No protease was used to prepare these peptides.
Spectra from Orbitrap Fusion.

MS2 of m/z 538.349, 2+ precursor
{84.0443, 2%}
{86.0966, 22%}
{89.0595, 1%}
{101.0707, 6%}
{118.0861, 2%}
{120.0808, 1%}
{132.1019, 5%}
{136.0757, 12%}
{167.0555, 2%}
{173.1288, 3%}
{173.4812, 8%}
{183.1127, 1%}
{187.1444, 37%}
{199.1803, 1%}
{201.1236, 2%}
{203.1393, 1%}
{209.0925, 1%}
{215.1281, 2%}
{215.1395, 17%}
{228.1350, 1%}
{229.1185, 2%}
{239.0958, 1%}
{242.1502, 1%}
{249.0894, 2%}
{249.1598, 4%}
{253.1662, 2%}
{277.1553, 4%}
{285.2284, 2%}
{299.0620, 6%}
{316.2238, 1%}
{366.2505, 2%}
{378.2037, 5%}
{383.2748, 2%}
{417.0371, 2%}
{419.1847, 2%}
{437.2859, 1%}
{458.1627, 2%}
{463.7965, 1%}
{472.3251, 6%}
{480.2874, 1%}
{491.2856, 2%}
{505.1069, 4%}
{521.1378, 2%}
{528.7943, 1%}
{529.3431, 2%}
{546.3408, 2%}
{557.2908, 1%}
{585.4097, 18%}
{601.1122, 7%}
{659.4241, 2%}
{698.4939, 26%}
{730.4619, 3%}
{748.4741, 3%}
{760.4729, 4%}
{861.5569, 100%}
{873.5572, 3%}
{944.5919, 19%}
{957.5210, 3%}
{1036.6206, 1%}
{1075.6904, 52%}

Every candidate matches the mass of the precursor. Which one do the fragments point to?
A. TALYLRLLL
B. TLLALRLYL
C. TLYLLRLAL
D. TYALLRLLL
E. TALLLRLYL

TLYLLRLAL, labeled C. Matches (b and y ions) = 2 for A, 5 for B, 14 for C, 2 for D and 2 for E.

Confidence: almost certain, 99%
Labelled peaks:
ion	m/z
immonium L/I	86.0966
y1	132.1019
immonium Y	136.0757
a2	187.1444
y2	203.1393
b2	215.1395
int. LY-CO	249.1598
int. LY	277.1553
y3	316.2238
b3	378.2037
int. LLR	383.2748
b7++	437.2859
b8-H2O++	463.7965
y4	472.3251
b4	491.2856
prec-H2O++	529.3431
int. YLLR	546.3408
y5	585.4097
y6	698.4939
b6	760.4729
y7	861.5569
b7	873.5572
b8	944.5919
prec	1075.6904